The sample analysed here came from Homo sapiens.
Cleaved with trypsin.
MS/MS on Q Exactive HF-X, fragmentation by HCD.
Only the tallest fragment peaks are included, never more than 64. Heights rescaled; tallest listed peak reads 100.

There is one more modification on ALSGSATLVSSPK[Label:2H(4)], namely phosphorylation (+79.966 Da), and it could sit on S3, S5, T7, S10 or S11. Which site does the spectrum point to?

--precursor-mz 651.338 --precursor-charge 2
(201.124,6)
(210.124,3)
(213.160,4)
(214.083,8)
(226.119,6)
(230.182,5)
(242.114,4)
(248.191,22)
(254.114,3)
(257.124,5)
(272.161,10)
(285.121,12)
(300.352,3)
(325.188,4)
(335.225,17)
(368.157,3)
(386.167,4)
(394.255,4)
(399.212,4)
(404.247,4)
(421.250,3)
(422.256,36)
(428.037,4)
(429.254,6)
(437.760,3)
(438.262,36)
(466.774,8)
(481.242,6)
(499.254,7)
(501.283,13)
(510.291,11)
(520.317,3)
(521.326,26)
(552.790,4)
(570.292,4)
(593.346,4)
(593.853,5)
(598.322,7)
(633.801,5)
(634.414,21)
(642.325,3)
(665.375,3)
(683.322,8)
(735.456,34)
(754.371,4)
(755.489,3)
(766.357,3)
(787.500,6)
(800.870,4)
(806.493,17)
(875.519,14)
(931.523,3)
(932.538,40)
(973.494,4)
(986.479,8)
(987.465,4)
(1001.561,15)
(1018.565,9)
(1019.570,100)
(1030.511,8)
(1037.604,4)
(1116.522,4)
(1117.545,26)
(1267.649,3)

The modification is placed on S5, which gives ALSGS[Phospho]ATLVSSPK[Label:2H(4)]. ion(s): b(3) at 272.161, y(9) at 973.494 and y(10) at 1030.511 | fits: S5 | does not fit: S3. What is seen for y(7) at 735.456 and y(8) at 806.493 fits S5 and does not fit T7. What is seen for y(4) at 422.256, y(5) at 521.326 and y(7) at 735.456 fits S5 and does not fit S10.

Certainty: firm, 99%
Fragment annotation:
201.124 → internal LS
213.160 → internal LV
230.182 → y(2)-18
248.191 → y(2)
272.161 → b(3)
335.225 → y(3)
404.247 → y(4)-18
422.256 → y(4)
438.262 → y(9)-98^2
466.774 → y(10)-98^2
510.291 → y(11)-98^2
521.326 → y(5)
570.292 → b(7)-98
634.414 → y(6)
642.325 → parent-18^2
735.456 → y(7)
806.493 → y(8)
875.519 → y(9)-98
932.538 → y(10)-98
973.494 → y(9)
1019.570 → y(11)-98
1030.511 → y(10)
1117.545 → y(11)